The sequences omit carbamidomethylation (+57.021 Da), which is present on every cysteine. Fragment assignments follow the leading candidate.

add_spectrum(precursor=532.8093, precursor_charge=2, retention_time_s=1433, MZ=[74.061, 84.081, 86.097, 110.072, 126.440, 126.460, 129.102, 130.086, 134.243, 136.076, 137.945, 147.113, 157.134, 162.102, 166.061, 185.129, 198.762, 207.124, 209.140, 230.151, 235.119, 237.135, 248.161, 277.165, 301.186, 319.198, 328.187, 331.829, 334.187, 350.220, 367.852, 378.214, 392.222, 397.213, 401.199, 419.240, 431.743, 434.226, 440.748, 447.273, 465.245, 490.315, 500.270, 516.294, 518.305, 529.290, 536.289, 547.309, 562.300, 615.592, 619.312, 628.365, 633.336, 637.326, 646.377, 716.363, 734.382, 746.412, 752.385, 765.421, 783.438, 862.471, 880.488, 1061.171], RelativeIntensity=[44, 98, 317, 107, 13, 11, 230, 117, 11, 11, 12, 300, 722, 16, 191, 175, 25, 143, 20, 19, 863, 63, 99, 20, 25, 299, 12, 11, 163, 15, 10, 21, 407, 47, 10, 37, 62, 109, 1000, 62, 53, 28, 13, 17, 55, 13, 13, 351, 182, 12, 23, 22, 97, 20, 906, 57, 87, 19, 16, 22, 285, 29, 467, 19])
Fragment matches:
147.113 → y1 +K
248.161 → y2 +T
319.198 → y3 +A
434.226 → y4 +D
547.309 → y5 +I
646.377 → y6 +V
783.438 → y7 +H
392.222 → y7(2+)
880.488 → y8 +P
440.748 → y8(2+)
185.129 → b2 +AL
419.240 → b4 +PH
518.305 → b5 +V
129.102 → y1-H2O
130.086 → y1-NH3
230.151 → y2-H2O
301.186 → y3-H2O
628.365 → y6-H2O
765.421 → y7-H2O
862.471 → y8-H2O
431.743 → y8-H2O(2+)
157.134 → a2
490.315 → a5
207.124 → int(PH-CO)
209.140 → int(HV-CO)
235.119 → int(PH)
237.135 → int(HV)
328.187 → int(VID)
334.187 → int(PHV)
350.220 → int(HVI)
447.273 → int(LPHV)
465.245 → int(HVID)
562.300 → int(PHVID)
633.336 → int(PHVIDA)
74.061 → imm T
84.081 → imm K-NH3
86.097 → imm L/I
110.072 → imm H
Candidates:
1. ALPHVIDATK (0.99)
Modifications: none; Formula: C48H81N13O14; Theoretical neutral mass: 1063.6026 Da; Precursor mass error: +1.4 ppm; Intensity explained: 92%; Organism: Sordaria macrospora

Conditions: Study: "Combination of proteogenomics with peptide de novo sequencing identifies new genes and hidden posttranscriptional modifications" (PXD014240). The sample analysed here came from Sordaria macrospora. The sample: strain: R19027 (wild type); genotype: wild type; genome: PRJNA391581; material: mycelium; time: 7 days; medium: BMM liquid medium; method: trypsin digestion, pH 8. Digestion protease: trypsin.